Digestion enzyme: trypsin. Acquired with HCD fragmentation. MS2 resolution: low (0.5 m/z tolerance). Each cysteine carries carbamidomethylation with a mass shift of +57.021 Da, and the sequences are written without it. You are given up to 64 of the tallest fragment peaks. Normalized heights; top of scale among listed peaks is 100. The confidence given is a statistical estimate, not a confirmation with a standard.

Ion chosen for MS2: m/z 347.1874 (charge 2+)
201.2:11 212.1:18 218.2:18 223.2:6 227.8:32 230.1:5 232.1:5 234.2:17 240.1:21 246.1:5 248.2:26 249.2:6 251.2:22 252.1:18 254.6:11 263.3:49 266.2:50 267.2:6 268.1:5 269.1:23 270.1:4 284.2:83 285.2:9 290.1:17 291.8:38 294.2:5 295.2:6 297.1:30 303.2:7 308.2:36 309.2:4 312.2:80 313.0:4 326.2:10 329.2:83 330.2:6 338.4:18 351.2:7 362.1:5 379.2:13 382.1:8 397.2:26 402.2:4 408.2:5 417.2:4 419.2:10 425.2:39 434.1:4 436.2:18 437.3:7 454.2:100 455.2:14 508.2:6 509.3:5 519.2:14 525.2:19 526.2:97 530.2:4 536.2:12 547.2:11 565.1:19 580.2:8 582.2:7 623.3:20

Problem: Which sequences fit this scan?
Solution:
1. [-17.0265]-QGAGLHK [99%]

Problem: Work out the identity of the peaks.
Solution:
212.1  a(3)
223.2  b(3)-17
227.8  y(4)^2
240.1  b(3)
263.3  y(5)^2
266.2  y(2)-18
284.2  y(2)
291.8  y(6)^2
297.1  b(4)
338.4  prec-18^2
397.2  y(3)
454.2  y(4)
455.2  y(4) M+1
508.2  y(5)-17
525.2  y(5)
530.2  b(6)-17
547.2  b(6)